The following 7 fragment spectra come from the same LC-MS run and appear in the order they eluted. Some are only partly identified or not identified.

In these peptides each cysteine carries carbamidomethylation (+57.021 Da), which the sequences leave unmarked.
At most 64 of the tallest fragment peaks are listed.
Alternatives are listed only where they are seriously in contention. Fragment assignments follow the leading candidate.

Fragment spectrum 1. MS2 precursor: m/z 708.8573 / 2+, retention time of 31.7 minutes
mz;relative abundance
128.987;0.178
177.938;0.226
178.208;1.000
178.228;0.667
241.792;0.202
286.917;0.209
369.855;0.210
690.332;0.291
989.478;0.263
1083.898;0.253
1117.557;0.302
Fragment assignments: 1117.557 = y10, 690.332 = y6, 989.478 = y9
Call: GK[+114.0429]QAEVANQETK
Certainty: 0.90
Runners-up: none
Mods: a diglycine remnant of ubiquitin on K2
Formula: C57H97N19O23
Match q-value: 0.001

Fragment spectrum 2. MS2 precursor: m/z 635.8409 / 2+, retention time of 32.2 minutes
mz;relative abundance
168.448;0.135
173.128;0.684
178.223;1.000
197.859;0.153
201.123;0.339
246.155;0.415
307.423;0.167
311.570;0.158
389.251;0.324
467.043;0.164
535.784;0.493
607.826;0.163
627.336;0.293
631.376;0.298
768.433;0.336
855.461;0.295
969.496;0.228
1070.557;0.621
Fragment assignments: 173.128 = a2, 1070.557 = y8, 535.784 = y8^2, 201.123 = b2, 768.433 = y5, 389.251 = y2, 631.376 = y4, 855.461 = y6, 627.336 = parent-NH3^2, 969.496 = y7
Call: SLTNSHLEK[+114.0429]K
Certainty: 0.80
Runners-up: SLTNSHLEKK[+114.0429] (0.20)

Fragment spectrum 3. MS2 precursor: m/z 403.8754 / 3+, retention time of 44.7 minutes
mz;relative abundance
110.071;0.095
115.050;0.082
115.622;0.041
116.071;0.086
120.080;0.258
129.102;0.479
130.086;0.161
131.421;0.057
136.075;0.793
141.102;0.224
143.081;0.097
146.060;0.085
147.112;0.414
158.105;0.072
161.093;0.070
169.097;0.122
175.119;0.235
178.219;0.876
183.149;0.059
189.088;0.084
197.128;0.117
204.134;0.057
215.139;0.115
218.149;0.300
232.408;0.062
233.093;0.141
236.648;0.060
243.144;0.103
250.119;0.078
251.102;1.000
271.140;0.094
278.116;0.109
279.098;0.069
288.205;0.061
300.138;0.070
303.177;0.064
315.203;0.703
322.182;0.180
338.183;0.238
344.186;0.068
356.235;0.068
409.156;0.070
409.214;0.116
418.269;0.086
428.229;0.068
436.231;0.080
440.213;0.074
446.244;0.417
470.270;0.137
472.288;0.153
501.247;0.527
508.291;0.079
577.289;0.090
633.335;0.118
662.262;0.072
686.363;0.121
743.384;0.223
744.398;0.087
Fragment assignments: 136.075 = Imm-Y, 315.203 = y3, 129.102 = y1-H2O, 446.244 = y4, 147.112 = y1, 218.149 = y2, 130.086 = y1-NH3, 470.270 = b3, 633.335 = b4, 577.289 = y5, 158.105 = y3^2, 300.138 = internal MPA, 409.156 = internal NYM, 356.235 = b2
Call: LK[+114.0429]NYMMPAK
Certainty: 0.99
Runners-up: none
Mods: a diglycine remnant of ubiquitin on K2
Formula: C53H88N14O14S2
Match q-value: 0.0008

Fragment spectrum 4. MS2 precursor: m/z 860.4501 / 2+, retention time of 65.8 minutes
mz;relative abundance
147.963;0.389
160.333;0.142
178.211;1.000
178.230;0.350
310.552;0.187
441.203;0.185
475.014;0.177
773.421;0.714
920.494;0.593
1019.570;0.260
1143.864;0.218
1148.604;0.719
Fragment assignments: 1148.604 = y9, 773.421 = y6, 920.494 = y7, 1019.570 = y8, 441.203 = b4-H2O
Call: ELDTIEVFPTK[+114.0429]SAR
Certainty: 0.90
Runners-up: none
Mods: a diglycine remnant of ubiquitin on K11
Formula: C75H122N20O26
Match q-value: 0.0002

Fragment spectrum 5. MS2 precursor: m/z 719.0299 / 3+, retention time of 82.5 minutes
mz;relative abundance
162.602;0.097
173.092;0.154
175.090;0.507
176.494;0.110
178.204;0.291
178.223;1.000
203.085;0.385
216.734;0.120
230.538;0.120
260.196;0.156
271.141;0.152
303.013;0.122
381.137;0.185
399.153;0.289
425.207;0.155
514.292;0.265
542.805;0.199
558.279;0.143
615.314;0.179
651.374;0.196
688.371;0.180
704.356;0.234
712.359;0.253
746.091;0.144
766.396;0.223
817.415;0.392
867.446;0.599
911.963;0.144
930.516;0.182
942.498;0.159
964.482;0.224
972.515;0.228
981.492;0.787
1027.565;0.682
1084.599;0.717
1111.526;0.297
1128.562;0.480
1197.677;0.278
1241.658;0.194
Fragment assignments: 981.492 = y8, 867.446 = y7, 175.090 = a2, 1128.562 = y9, 203.085 = b2, 1111.526 = y9-NH3, 766.396 = y6, 651.374 = y5, 1241.658 = y10, 260.196 = y2, 271.141 = b4-NH3^2, 911.963 = y15-NH3^2
Call: AMLK[+114.0429]DSGPLFNTDYDILK
Certainty: 0.90
Runners-up: none
Mods: a diglycine remnant of ubiquitin on K4
Formula: C96H151N23O31S
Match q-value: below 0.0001

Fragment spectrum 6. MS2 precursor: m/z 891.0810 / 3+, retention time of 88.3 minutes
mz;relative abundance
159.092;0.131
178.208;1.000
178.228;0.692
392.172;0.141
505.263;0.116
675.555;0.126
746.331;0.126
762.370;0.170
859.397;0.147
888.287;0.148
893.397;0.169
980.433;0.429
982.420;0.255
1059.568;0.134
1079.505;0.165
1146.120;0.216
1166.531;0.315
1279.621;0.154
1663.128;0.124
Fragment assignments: 980.433 = y9, 1166.531 = y11, 762.370 = y7, 893.397 = y8, 1079.505 = y10, 1279.621 = y12, 392.172 = y3, 159.092 = Imm-W, 746.331 = b6-H2O, 505.263 = y4
Call: MESK[+114.0429]SSNQLSWLSVSMDAALGCR
Certainty: 0.90
Runners-up: none
Mods: a diglycine remnant of ubiquitin on K4
Formula: C109H179N33O39S3
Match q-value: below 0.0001

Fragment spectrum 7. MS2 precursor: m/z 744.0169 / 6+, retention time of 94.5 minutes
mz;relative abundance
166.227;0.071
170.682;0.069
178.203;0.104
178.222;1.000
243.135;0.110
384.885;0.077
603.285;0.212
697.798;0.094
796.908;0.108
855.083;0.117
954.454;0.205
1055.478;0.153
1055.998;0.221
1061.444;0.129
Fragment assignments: 954.454 = y14^2, 1055.478 = y16^2, 1061.444 = b9-H2O, 796.908 = y12^2, 697.798 = b12^2
Call: EALKDEYDDLSDLTAAQQETLSDWESQFTFK[+114.0429]YHHVGK
Certainty: 0.55
Runners-up: EALKDEYDDLSDLTAAQQETLSDWESQFTFKYHHVGK[+114.0429] (0.05); anything else (0.40)

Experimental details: Origin (species): Homo sapiens. Sample details: strain: HEK293T; material: cells; genotype: mysterin wild type overexpression; extract: K-ε-GG ubiquitin remnant peptide enrichment. The enzyme used for digestion was trypsin. The measurements used Orbitrap Fusion Lumos as the mass spectrometer and HCD for fragmentation.